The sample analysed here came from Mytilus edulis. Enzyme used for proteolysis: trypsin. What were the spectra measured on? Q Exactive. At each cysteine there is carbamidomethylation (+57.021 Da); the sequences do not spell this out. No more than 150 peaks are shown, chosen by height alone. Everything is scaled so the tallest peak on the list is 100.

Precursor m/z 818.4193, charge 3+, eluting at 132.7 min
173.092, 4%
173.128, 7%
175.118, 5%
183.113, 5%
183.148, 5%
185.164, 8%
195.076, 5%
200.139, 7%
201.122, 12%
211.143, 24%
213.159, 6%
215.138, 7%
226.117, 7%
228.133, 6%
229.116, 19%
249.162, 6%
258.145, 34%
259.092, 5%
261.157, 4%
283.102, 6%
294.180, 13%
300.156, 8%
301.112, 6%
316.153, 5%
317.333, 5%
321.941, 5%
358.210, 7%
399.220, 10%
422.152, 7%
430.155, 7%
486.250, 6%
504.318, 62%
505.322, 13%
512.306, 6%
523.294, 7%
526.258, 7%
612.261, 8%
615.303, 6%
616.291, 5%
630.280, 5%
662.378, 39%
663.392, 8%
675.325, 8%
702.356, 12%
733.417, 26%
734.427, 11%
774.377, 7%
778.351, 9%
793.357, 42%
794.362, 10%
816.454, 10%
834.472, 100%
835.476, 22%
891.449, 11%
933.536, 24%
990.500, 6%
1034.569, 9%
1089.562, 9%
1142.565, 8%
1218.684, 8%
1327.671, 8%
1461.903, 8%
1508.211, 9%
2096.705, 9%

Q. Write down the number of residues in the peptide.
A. 23 residues long.

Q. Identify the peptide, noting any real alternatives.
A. SGIVEEYLVEDGQTVTAGTPLFK
P(correct): 98%
Could also be: none

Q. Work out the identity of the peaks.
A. y8 at 834.472; y4 at 504.318; y6 at 662.378; b3 at 258.145; y7 at 733.417; y9 at 933.536; internal PL at 211.143; y8 isotope at 835.476; internal VE at 229.116; y2 at 294.180; y4 isotope at 505.322; internal TV at 201.122; b8 at 891.449; y7 isotope at 734.427; y8-H2O at 816.454; internal GIVE at 399.220; b7 at 778.351; y20-H2O^2 at 1089.562; y10 at 1034.569; internal IV-CO at 185.164; internal TV-CO at 173.128; y7-H2O^2 at 358.210; internal EDGQ at 430.155; internal EEY at 422.152; b9 at 990.500; b5 at 486.250; internal DGQ at 301.112; internal IV at 213.159; b6 at 615.303; internal PL-CO at 183.148; internal TV-H2O at 183.113; internal EE at 259.092; internal TA at 173.092; internal LF at 261.157